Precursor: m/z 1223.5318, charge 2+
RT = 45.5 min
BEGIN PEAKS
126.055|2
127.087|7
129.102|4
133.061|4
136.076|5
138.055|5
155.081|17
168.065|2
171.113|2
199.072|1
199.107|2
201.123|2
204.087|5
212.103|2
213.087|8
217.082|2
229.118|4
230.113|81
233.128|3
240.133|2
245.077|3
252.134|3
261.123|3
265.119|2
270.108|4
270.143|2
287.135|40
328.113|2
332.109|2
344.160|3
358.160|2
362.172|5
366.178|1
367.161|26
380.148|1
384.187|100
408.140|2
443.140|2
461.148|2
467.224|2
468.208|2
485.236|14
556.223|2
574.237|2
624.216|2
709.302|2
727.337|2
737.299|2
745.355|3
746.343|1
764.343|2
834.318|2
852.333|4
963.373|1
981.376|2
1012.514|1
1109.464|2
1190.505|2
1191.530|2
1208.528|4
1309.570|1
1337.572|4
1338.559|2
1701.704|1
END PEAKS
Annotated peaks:
| m/z | ion |
|---|---|
| 133.06 | y1 |
| 230.11 | y2 |
| 287.14 | y3 |
| 384.19 | y4 |
| 485.24 | y5 |
| 745.36 | y7 |
| 229.12 | b2 |
| 358.16 | b3 |
| 574.24 | b5 |
| 737.30 | b6 |
| 852.33 | b7 |
| 981.38 | b8 |
| 1109.46 | b9 |
| 1208.53 | b10 |
| 1337.57 | b11 |
| 1701.70 | b14 |
| 212.10 | y2-H2O |
| 213.09 | y2-NH3 |
| 270.11 | y3-NH3 |
| 366.18 | y4-H2O |
| 367.16 | y4-NH3 |
| 467.22 | y5-H2O |
| 468.21 | y5-NH3 |
| 727.34 | y7-H2O |
| 556.22 | b5-H2O |
| 834.32 | b7-H2O |
| 201.12 | a2 |
| 709.30 | a6 |
| 127.09 | internal-PG-CO |
| 155.08 | internal-PG |
| 171.11 | internal-TP-CO |
| 199.07 | internal-ES-H2O |
| 199.11 | internal-TP |
| 217.08 | internal-ES |
| 233.13 | internal-PY-CO |
| 245.08 | internal-DE |
| 252.13 | internal-PGP |
| 261.12 | internal-PY |
| 265.12 | internal-YT |
| 332.11 | internal-DES |
| 344.16 | internal-PYT-H2O |
| 362.17 | internal-PYT |
| 380.15 | internal-SEY |
| 408.14 | internal-EYD |
| 461.15 | internal-DESE |
| 136.08 | immonium Y |
Best hit: LDESEYDEKVEYSNPYTPGPN - confident, 99%
Chemical formula: C107H152N24O42
Backbone bonds with an ion: 15 of 20
From protein: Conidial surface nicotinamide adenine dinucleotide glycohydrolase nadA (nadA, Q4WL81)
Peptide ends: one end was not made by the enzyme
Residues the ladder does not order: L1-D2, S4-E5, Y12-N14, P15-Y16

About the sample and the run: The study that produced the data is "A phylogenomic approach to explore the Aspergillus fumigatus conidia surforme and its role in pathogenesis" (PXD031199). Conditions of this sample: material: conidial surface peptides (trypsin shaving); medium: potato dextrose agar. The digestion used trypsin. The instrument used was Q Exactive HF.